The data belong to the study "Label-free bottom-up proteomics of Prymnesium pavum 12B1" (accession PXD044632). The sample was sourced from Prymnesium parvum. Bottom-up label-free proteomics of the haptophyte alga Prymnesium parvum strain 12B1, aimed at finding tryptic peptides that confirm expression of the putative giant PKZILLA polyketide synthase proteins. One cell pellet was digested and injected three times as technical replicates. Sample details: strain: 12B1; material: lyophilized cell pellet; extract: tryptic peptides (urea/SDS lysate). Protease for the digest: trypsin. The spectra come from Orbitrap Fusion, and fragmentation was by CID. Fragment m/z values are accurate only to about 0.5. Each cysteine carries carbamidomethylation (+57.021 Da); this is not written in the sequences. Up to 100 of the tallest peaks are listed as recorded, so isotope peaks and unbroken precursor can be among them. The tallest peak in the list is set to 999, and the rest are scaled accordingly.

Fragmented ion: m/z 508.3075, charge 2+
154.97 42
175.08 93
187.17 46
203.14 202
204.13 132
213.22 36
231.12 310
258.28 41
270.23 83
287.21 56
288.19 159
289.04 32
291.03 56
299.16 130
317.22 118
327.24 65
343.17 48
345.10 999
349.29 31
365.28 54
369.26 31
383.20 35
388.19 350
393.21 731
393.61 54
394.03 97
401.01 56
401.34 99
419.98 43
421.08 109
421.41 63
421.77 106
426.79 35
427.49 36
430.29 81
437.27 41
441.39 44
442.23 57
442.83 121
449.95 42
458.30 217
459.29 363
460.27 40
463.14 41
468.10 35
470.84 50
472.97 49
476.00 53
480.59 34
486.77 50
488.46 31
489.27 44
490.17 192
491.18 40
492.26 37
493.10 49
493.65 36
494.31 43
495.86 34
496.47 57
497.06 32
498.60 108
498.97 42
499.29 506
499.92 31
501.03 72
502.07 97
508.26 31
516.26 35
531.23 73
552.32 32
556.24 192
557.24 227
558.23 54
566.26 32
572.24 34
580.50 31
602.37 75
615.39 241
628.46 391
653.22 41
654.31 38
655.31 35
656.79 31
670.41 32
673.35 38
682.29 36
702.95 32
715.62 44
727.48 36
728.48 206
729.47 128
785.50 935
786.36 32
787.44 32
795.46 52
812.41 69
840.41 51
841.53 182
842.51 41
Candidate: SSLLNALIGK
ID confidence: very strong
Molecular formula: C45H82N12O14 | Monoisotopic mass: 1014.6073 Da | Precursor error: -6.8 ppm | Bond coverage: 6 of 9 | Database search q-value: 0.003 | Protein match: EngB-type G domain-containing protein (AB1Y20_023084, A0AB34JC40) | Protein positions: 127-136
Assigned peaks: y2 (204.13), y3 (317.22), y4 (430.29), y6 (615.39), y7 (728.48), y8 (841.53), y8++ (421.77), b2 (175.08), b3 (288.19), b4 (401.34), b8 (812.41), b3-H2O (270.23), b4-H2O (383.20), b8-NH3 (795.46), prec-H2O++ (499.29), y8 iso1 (842.51)